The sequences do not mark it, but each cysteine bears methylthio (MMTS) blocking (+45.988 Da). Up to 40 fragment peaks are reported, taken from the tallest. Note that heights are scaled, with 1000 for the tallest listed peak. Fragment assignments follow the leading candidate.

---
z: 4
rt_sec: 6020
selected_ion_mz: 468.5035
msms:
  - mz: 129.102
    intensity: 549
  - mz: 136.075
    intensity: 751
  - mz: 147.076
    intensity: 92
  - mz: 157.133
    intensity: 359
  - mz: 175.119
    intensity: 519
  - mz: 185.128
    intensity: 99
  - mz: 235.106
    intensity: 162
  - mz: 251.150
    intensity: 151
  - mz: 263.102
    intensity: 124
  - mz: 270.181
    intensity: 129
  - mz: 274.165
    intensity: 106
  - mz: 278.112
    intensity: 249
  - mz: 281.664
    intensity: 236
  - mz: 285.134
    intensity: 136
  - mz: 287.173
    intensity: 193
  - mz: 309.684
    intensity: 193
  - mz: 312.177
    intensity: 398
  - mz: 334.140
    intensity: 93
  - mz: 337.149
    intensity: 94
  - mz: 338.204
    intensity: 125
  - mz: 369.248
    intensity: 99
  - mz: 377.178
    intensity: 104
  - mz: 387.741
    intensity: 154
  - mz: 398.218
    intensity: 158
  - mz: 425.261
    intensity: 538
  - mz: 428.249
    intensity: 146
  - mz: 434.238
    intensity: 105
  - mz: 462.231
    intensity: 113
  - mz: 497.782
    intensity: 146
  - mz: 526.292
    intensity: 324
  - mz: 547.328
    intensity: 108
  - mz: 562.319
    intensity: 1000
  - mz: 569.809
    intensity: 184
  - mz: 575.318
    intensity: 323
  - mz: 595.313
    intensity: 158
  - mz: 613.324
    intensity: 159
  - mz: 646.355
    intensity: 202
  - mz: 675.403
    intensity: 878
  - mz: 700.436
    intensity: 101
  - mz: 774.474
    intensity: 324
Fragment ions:
| m/z | ion |
|---|---|
| 562.319 | y4 |
| 675.403 | y5 |
| 136.075 | imm(Y) |
| 425.261 | y3 |
| 175.119 | y1 |
| 312.177 | y2 |
| 157.133 | a2 |
| 526.292 | y9^2 |
| 774.474 | y6 |
| 575.318 | b5 |
| 278.112 | int(GGY) |
| 281.664 | y4^2 |
| 646.355 | b6 |
| 569.809 | y10^2 |
| 235.106 | int(DF-CO) |
| 613.324 | y11^2 |
| 387.741 | y6^2 |
| 251.150 | int(LH) |
| 497.782 | y8^2 |
| 428.249 | b4 |
| 338.204 | y5^2 |
| 263.102 | int(DF) |
| 462.231 | int(KDFA) |
| 377.178 | int(GGYV) |
| 185.128 | b2 |
| 334.140 | int(DFA) |
Proposed peptide: ALKDFASSGGYVLHLHR (99%)
Formula: C85H131N25O23
Calculated mass: 1869.9850 Da
Bonds covered: 13 of 16
Species: Saccharomyces cerevisiae
Precursor neutral mass: 1869.985 Da
Order not shown by the fragments: A1-L2, K3-D4, G10-Y11

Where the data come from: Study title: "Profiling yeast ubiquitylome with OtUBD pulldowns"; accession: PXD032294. Species of origin: Saccharomyces cerevisiae. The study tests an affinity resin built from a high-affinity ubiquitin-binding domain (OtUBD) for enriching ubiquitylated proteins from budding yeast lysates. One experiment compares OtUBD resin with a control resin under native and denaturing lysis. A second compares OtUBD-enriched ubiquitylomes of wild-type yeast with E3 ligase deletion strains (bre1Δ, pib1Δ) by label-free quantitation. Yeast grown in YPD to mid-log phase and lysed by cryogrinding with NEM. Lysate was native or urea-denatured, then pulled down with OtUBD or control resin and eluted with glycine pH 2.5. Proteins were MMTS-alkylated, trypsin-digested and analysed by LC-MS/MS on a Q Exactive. Experimental condition: material: whole cell lysate, affinity pulldown eluate; medium: YPD; time: mid-exponential phase. Protein digestion was performed with trypsin. MS used: Q Exactive.